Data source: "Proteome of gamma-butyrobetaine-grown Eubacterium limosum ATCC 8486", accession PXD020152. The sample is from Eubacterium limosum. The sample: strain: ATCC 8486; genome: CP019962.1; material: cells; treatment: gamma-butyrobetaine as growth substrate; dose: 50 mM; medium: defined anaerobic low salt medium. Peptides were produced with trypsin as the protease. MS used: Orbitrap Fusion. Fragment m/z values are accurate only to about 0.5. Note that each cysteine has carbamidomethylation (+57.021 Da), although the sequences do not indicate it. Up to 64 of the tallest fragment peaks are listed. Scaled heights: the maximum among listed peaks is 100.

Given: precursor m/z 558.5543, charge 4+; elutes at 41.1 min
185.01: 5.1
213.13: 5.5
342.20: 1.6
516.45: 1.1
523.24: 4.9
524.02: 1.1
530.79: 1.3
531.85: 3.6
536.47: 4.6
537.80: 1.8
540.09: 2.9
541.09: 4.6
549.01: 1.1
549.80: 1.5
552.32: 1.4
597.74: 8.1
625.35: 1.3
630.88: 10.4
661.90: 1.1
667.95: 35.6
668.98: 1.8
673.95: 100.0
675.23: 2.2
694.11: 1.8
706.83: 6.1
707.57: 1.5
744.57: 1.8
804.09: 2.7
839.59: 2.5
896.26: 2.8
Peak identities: 185.01 = a2, 213.13 = b2, 597.74 = y16^3+, 630.88 = y17^3+, 667.95 = y18-H2O^3+, 673.95 = y18^3+, 706.83 = y19^3+, 804.09 = y14^2+, 839.59 = y15^2+, 896.26 = y16^2+
Top candidate: LVEVIAGYHTSQETVDTIKK
Est. probability: 0.90
Lower-ranked matches: none
Elemental formula: C99H163N25O33
Theoretical neutral mass: 2230.1845 Da
Mass error: +1.6 ppm
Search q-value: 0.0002
From protein: 3-hydroxybutyryl-CoA dehydrogenase (B2M23_01185, A0AAC9QR95)
Location: 145-164
Observed mass: 2230.188 Da